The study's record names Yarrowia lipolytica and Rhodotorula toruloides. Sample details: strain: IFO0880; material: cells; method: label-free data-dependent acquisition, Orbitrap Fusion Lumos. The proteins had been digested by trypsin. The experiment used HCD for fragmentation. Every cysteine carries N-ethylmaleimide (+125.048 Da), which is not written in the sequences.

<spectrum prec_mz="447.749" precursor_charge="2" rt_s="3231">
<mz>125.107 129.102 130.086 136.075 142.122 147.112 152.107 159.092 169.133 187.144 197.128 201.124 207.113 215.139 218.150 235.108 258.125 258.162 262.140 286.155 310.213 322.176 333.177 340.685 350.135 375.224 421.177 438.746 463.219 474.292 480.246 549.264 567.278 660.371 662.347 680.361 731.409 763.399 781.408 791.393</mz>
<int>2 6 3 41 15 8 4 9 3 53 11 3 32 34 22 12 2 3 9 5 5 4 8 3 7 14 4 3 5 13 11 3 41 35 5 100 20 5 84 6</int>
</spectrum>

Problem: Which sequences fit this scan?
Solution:
1. ITLSFDAK: 99%

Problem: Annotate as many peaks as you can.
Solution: [(129.102, "y1-H2O"), (130.086, "y1-NH3"), (147.112, "y1"), (187.144, "a2"), (197.128, "b2-H2O"), (201.124, "y2-NH3"), (207.113, "SF-CO internal"), (215.139, "b2"), (218.150, "y2"), (235.108, "SF internal"), (310.213, "b3-H2O"), (333.177, "y3"), (340.685, "y6++"), (350.135, "SFD internal"), (438.746, "prec-H2O++"), (463.219, "y4-NH3"), (480.246, "y4"), (549.264, "y5-H2O"), (567.278, "y5"), (662.347, "y6-H2O"), (680.361, "y6"), (763.399, "y7-H2O"), (781.408, "y7")]

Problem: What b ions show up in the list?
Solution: b2.

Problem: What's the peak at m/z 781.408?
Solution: The peak at m/z 781.408 is y7: the last 7 residues (TLSFDAK), charge 1+.

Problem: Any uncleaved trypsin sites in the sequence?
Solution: No site was missed.

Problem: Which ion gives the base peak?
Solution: That peak, m/z 680.361, is y6: the last 6 residues (LSFDAK), charge 1+.